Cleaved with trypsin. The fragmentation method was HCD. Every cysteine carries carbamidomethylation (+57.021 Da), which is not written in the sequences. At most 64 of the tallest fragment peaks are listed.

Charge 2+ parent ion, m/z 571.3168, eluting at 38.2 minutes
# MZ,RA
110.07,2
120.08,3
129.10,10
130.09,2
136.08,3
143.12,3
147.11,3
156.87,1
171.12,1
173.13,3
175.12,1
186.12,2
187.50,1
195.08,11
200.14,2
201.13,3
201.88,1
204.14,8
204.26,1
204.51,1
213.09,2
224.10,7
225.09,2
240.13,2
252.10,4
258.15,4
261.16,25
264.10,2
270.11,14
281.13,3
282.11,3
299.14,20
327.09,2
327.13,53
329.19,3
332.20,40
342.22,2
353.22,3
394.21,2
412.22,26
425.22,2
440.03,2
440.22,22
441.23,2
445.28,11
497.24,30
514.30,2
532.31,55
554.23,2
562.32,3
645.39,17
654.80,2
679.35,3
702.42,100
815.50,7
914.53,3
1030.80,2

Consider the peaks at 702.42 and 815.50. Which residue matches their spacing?
The spacing comes out at 113.08. That corresponds to leucine or isoleucine (L/I), residue mass 113.08.

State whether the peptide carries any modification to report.
Yes - cyclisation to pyroglutamate on the N-terminus.

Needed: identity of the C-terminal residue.
Lysine, symbol K.

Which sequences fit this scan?
[-17.0265]-QTGGLGISIAGGK, probability 0.99

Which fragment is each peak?
147.11 y1, 204.14 y2, 261.16 y3, 332.20 y4, 445.28 y5, 532.31 y6, 645.39 y7, 702.42 y8, 815.50 y9, 213.09 b2, 270.11 b3, 327.13 b4, 440.22 b5, 497.24 b6, 129.10 y1-H2O, 130.09 y1-NH3, 186.12 y2-H2O, 514.30 y6-H2O, 258.15 y6-NH3 2+, 195.08 b2-H2O, 252.10 b3-H2O, 679.35 b8-H2O, 299.14 a4, 412.22 a5, 562.32 precursor-H2O 2+, 143.12 internal GL-CO, 171.12 internal GL, 173.13 internal IS-CO, 201.13 internal IS, 329.19 internal TGGL

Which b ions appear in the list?
b2, b3, b4, b5 and b6.